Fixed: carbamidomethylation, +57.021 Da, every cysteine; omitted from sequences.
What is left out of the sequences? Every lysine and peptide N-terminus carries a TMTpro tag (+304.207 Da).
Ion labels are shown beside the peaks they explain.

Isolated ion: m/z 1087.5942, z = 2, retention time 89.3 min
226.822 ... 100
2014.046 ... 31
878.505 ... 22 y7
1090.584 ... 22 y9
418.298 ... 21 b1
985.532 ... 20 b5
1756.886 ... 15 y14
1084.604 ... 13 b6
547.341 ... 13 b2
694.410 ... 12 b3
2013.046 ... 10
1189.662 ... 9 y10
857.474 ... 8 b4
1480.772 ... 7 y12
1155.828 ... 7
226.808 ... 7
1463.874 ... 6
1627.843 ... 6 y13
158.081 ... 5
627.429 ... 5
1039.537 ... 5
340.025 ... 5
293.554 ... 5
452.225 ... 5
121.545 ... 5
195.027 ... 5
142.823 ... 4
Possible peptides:
- LEFYQVPDLQYIVSR: high
Theoretical neutral mass: 2173.1744 Da
Error: -0.3 ppm
Cleavages seen: 7 of 14
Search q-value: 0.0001

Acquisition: Proteolysis was carried out with trypsin. Instrument = Orbitrap Fusion Lumos.